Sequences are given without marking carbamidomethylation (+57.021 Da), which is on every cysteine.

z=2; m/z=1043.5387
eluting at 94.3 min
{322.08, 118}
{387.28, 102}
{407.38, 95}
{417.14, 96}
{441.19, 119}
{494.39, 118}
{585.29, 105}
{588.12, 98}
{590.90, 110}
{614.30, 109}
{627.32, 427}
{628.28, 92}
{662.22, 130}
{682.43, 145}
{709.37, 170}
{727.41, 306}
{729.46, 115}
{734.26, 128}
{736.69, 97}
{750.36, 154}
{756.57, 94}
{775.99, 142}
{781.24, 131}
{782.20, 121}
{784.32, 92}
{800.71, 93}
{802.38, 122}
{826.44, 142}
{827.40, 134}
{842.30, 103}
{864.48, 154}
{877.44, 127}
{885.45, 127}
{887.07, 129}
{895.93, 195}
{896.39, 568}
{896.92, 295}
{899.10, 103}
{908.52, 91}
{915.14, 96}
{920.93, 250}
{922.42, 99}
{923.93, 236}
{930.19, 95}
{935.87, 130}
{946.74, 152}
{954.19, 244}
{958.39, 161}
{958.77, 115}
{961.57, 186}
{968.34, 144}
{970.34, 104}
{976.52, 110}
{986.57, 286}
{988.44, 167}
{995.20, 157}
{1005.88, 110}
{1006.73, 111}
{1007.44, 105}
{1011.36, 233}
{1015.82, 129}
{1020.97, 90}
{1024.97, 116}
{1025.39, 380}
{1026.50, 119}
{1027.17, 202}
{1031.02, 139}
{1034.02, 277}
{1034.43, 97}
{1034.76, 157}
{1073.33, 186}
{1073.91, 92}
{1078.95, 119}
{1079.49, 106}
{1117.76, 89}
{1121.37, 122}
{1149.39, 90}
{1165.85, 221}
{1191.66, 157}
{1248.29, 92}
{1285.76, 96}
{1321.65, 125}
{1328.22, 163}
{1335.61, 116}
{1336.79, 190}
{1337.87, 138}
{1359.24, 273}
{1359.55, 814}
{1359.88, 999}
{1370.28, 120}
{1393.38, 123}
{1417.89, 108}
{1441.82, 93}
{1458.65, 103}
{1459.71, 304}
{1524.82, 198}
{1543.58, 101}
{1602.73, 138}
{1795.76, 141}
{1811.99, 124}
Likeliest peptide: AVLASDGLPIYETEPLGGQR (good)
Monoisotopic mass: 2085.0742 Da
Share of listed intensity explained: 20%
Backbone bonds with an ion: 7 of 19
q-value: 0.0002
Species: Prymnesium parvum
Order not fixed by the main ion series: A1-V2, L3-G7, P9-I10, E12-E14, P15-L16, G17-R20
Labelled peaks: y12 1359.88 | y6 627.32 | b8 727.41 | b14 1459.71 | y9 986.57 | b8-H2O 709.37 | prec-H2O^2 1034.76 | y18^2 958.77 | b7 614.30 | y4 417.14 | y7 or y14-H2O^2 756.57 | y6+i 628.28 | y10 1149.39

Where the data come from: organism=Prymnesium parvum. Experimental condition: strain: 12B1; material: lyophilized cell pellet; extract: tryptic peptides (urea/SDS lysate). Proteins were cut into peptides with trypsin. Instrument: Orbitrap Fusion; fragmentation: CID. Fragment masses are of low resolution, good to about 0.5 m/z.